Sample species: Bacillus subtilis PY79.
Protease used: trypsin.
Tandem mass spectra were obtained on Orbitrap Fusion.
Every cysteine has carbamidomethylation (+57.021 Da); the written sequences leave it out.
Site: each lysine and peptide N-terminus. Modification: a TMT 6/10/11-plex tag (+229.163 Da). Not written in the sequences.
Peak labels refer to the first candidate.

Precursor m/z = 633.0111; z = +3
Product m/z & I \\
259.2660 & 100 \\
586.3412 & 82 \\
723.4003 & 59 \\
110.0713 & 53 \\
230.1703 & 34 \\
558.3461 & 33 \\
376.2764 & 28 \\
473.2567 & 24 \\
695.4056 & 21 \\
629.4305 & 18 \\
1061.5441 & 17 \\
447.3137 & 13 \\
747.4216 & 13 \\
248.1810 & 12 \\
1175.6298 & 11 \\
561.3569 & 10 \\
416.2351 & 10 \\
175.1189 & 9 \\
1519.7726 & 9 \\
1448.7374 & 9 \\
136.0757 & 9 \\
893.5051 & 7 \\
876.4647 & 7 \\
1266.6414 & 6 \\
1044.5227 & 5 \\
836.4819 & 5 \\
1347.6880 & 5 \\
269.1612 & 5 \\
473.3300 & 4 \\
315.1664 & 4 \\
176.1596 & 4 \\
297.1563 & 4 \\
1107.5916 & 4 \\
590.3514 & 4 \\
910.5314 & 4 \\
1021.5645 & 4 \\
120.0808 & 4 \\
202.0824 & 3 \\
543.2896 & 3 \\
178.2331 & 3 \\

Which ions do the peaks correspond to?
y1 +K (376.2764); y2 +A (447.3137); y3 +N (561.3569); y5 +DA (747.4216); y6 +E (876.4647); y8 +GQ (1061.5441); b2 +AD (416.2351); b3 +G (473.2567); b4 +I (586.3412); b5 +H (723.4003); b6 +I (836.4819); b7 +G (893.5051); b8 +Q (1021.5645); y8-NH3 (1044.5227); a4 (558.3461); a5 (695.4056); immonium H (110.0713); intact tag (230.1703)

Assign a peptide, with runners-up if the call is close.
1. ADGIHIGQEDANAK	very strong, 99%

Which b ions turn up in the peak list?
b2, b3, b4, b5, b6, b7 and b8.

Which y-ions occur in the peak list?
y1, y2, y3, y5, y6 and y8.